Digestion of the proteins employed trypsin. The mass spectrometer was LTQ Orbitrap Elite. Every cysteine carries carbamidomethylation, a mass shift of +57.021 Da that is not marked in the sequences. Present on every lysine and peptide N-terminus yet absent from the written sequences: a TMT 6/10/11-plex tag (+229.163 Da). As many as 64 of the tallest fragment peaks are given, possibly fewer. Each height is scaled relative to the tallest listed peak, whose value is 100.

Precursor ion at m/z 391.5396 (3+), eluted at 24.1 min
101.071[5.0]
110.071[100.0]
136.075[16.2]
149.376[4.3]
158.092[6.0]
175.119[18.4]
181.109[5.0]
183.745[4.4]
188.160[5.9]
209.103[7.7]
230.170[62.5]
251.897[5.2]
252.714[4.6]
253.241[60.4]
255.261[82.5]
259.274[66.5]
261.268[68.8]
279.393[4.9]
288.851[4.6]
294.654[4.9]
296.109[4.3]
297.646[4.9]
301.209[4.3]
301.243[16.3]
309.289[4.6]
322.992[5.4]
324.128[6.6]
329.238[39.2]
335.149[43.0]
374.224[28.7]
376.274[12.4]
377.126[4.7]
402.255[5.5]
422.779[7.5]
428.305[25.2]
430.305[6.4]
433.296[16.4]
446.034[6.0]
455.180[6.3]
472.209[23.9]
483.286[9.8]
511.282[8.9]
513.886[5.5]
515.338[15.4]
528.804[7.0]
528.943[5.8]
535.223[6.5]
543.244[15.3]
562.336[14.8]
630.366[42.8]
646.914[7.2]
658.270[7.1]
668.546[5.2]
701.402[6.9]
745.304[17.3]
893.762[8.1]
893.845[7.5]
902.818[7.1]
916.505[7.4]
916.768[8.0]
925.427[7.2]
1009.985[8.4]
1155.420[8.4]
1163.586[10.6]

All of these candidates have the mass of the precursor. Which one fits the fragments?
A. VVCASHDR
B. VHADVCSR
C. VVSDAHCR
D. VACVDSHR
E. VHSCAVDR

Answer: C, VVSDAHCR. Matched ions (b and y): 4 for A, 2 for B, 11 for C, 2 for D and 2 for E.

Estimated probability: 99%
Assigned peaks:
110.071 → immonium H
158.092 → y1-NH3
175.119 → y1
230.170 → intact tag
301.243 → a1
324.128 → int(DAH)
329.238 → b1
335.149 → y2
428.305 → b2
455.180 → y3-NH3
472.209 → y3
515.338 → b3
543.244 → y4
630.366 → b4
658.270 → y5
701.402 → b5
745.304 → y6